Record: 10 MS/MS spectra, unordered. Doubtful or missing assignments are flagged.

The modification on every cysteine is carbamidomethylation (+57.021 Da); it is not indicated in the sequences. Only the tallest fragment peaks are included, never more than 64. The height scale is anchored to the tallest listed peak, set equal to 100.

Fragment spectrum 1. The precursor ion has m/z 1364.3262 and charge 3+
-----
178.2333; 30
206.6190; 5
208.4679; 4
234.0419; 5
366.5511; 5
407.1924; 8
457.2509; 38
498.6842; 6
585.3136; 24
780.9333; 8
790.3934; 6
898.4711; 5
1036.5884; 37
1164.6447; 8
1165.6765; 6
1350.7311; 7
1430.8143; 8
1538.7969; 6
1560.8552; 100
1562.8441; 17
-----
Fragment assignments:
407.1924,int(PPPD)
457.2509,y4
585.3136,y5
780.9333,y14^2
1036.5884,y9
1164.6447,y10
1350.7311,y12
1560.8552,y14
Leading candidate: SDSTLCLGCPPPDPFNMTLQDALPLADQPQLLQPNAR (prob. 0.60)

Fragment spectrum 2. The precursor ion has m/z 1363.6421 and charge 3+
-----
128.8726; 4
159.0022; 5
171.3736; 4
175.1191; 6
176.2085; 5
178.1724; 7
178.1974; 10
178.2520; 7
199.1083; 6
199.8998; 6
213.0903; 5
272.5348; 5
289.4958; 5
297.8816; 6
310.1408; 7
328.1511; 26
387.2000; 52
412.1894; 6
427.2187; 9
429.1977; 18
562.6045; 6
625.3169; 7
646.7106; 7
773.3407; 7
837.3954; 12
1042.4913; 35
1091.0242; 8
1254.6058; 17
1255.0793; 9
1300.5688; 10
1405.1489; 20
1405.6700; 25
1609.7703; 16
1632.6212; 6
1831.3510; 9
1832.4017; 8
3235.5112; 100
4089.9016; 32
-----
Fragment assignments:
175.1191,y1
199.1083,b2
310.1408,b3-H2O
328.1511,b3
387.2000,y3
427.2187,int(ETPV)
429.1977,b4
625.3169,b6
773.3407,y7
837.3954,b8-H2O
1042.4913,y10
1254.6058,y36^3
1300.5688,y12
1405.1489,y27^2
1609.7703,y15
Leading candidate: TPETPVTEPITNGSSAPETPKEESPIVEEPTAPSSDPDR (prob. 0.90)

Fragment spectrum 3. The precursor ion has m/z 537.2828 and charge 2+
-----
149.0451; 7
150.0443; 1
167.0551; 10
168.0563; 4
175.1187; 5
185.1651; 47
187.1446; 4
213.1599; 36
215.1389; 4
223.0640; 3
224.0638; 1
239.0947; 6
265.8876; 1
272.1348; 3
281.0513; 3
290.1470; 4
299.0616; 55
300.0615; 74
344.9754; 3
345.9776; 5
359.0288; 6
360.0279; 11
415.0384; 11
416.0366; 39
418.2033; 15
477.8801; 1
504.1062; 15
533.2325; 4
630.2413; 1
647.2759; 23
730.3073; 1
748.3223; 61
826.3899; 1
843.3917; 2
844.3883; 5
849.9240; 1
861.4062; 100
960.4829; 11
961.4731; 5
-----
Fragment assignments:
175.1187,y1
185.1651,a2
213.1599,b2
272.1348,y2-H2O
290.1470,y2
533.2325,y4
843.3917,y8-H2O
844.3883,y8-NH3
861.4062,y8
960.4829,y9
Leading candidate: IVVGATNEDR (prob. 0.75)

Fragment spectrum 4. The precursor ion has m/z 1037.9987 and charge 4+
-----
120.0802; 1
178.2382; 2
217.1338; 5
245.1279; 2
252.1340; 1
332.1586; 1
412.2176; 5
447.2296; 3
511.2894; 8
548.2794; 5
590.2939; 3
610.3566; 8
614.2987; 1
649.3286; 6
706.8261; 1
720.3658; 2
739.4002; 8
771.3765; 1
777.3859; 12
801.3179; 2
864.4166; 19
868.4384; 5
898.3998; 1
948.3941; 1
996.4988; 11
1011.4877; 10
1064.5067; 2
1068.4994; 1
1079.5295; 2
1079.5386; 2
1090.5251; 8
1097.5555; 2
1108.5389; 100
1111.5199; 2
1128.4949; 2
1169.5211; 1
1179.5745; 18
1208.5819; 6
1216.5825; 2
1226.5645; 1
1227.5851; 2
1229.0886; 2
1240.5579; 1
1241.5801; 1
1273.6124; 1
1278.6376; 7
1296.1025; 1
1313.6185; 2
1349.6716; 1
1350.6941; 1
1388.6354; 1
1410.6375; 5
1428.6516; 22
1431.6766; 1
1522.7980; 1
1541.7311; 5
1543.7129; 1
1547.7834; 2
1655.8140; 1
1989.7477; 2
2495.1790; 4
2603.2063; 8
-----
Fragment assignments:
120.0802,F immonium
217.1338,int(PF-CO)
245.1279,int(PF)
332.1586,int(PFS)
412.2176,b4
447.2296,y5
511.2894,b5
548.2794,y6
590.2939,y13^2
610.3566,b6
649.3286,y7
720.3658,y8
739.4002,b7
777.3859,y9
864.4166,y10
868.4384,b8
996.4988,b9
1011.4877,y11
1079.5386,b10-H2O
1090.5251,y12-H2O
1097.5555,b10
1108.5389,y12
1179.5745,y13
1208.5819,b11-H2O
1278.6376,y14
1296.1025,y26-NH3^2
1313.6185,b12
1349.6716,y15
1410.6375,b13-H2O
1428.6516,b13
1541.7311,b14
1547.7834,y17
2495.1790,y25
Leading candidate: VPSQVVEEQTESDIIFTAETHNM[Oxidation]PTAVAPFSGATTGTGGR (prob. 0.98)

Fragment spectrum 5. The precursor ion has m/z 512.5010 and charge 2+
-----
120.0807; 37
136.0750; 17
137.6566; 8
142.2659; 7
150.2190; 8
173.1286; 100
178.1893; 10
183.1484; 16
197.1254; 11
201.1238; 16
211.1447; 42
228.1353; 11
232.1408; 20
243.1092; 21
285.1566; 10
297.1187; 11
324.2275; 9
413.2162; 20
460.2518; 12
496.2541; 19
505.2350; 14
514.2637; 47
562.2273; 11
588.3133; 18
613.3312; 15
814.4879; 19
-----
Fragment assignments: none
Leading candidate: unknown

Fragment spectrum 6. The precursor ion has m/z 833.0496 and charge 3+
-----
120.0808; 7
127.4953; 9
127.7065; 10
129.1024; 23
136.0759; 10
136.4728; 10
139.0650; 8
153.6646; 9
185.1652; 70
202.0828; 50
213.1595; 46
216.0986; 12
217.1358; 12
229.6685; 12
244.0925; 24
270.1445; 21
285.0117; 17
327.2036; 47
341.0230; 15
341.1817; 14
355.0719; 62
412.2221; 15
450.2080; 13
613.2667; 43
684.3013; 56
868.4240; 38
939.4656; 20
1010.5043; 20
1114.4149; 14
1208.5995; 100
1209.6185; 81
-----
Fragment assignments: none
Leading candidate: unknown

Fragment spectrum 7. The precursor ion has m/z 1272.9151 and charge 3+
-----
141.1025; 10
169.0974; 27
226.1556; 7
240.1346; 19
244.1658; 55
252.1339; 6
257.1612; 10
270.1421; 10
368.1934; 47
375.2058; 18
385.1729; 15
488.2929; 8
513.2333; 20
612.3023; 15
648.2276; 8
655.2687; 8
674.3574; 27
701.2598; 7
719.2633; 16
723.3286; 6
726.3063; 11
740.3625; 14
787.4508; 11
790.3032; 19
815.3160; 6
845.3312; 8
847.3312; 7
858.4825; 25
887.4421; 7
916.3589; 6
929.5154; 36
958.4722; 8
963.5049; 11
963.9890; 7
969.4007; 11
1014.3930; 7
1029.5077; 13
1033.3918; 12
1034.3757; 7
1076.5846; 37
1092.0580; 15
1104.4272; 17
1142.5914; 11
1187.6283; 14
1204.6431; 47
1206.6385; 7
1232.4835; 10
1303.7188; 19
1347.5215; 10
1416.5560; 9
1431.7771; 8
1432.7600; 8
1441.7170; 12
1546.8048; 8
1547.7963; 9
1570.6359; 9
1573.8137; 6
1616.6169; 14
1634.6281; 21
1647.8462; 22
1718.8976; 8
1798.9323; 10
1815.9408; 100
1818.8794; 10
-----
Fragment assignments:
141.1025,int(PA-CO)
169.0974,int(PA)
226.1556,y2-H2O
240.1346,int(PAA)
244.1658,y2
368.1934,int(PAAQ)
375.2058,y3
385.1729,int(SAEP)
488.2929,y4
513.2333,int(PATDQ)
612.3023,int(PATDQV)
648.2276,b7
655.2687,b8-CH4SO
674.3574,y6
701.2598,b8-H2O
719.2633,b8
726.3063,b9-CH4SO
787.4508,y7
790.3032,b9
847.3312,b10
858.4825,y8
929.5154,y9
963.5049,y18-H2O^2
963.9890,y18-NH3^2
1033.3918,b12
1076.5846,y10
1092.0580,y21^2
1104.4272,b13
1187.6283,y11-NH3
1204.6431,y11
1232.4835,b15
1303.7188,y12
1347.5215,b16
1416.5560,b17-H2O
1431.7771,y13
1546.8048,y14
1547.7963,y14+i
1570.6359,b19-CH4SO
1616.6169,b19-H2O
1634.6281,b19
1647.8462,y15
1718.8976,y16
1798.9323,y17-NH3
1815.9408,y17
Leading candidate: AM[Oxidation]AGGDEAAGGEAGADSAEPAAQPATDQVQFAALGELMPK (prob. 0.99)

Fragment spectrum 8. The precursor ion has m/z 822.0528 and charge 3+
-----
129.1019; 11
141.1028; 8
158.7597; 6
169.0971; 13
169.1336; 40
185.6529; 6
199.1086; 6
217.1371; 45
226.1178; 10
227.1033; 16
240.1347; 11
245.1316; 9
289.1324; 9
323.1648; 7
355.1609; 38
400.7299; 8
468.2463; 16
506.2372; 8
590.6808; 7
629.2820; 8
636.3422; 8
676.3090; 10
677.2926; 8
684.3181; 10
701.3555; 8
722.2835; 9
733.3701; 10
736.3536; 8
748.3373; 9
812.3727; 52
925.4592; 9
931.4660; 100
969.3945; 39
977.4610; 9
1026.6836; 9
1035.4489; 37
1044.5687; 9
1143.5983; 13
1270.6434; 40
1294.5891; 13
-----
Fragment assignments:
141.1028,a2
169.0971,b2
355.1609,int(QPE)
468.2463,int(QPEI)
733.3701,y6
931.4660,y8
969.3945,b9
1270.6434,y11
Leading candidate: APEMMHNSAPQPEIPTSWGIDR (prob. 0.60)

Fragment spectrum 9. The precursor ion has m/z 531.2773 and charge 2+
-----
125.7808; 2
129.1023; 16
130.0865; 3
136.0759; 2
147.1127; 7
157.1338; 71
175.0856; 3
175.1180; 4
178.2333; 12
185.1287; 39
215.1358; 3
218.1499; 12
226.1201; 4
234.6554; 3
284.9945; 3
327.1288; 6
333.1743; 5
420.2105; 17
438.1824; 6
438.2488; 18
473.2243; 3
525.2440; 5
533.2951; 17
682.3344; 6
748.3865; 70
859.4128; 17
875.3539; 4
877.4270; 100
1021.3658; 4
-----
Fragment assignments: none
Leading candidate: no peptide assigned

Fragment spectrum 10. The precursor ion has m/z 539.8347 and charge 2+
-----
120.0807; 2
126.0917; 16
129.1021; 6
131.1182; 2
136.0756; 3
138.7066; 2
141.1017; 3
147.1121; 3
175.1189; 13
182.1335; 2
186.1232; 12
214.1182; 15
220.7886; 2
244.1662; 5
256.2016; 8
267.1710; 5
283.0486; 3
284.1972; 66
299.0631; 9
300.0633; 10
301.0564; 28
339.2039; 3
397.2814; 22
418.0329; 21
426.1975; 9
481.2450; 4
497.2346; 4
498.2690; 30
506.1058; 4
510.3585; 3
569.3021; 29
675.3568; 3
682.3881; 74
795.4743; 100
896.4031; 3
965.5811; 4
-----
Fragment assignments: none
Leading candidate: no confident match

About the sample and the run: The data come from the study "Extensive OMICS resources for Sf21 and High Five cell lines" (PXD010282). Species in the dataset: Spodoptera frugiperda and Trichoplusia ni. Protease: trypsin. Fragment peaks have been charge-reduced to 1+ wherever their charge could be determined.